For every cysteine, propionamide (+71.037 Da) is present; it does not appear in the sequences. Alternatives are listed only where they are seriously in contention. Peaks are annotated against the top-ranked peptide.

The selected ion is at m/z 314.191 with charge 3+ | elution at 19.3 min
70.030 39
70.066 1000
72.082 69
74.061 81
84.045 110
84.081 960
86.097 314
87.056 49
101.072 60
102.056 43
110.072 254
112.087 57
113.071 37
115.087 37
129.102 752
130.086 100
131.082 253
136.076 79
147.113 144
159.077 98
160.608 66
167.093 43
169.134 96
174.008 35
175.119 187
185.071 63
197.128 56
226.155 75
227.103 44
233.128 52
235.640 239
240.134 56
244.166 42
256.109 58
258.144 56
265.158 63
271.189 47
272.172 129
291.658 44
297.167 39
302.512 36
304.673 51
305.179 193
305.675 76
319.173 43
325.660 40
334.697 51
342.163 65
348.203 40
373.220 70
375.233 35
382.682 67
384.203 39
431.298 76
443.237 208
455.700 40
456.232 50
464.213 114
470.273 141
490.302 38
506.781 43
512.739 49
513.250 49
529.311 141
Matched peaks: 147.113 is y1 | 74.061 is y1++ | 129.102 is y1-H2O | 130.086 is y1-NH3 | 258.144 is y2-NH3 | 348.203 is b3-NH3 | 72.082 is V immonium | 84.045 is Q-NH3 immonium | 84.081 is K-NH3 immonium | 86.097 is L/I immonium | 101.072 is Q immonium | 110.072 is H immonium
Match: KVHSTIQK
Assignment confidence: low, 60%
Lower-ranked matches: anything else, low, 40%
Measured neutral mass: 939.551 Da

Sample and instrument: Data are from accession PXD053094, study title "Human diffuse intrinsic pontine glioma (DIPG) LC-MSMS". The sample was obtained from Homo sapiens. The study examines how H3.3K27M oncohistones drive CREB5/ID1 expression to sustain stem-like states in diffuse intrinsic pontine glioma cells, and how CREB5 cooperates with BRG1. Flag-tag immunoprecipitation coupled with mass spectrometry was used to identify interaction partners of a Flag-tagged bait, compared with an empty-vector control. Recorded for this sample: material: anti-Flag immunoprecipitate from whole-cell lysate; extract: Flag affinity pull-down, SDS-PAGE gel bands. Proteolysis: trypsin. The instrument in this experiment was Q Exactive HF; ions were fragmented by HCD.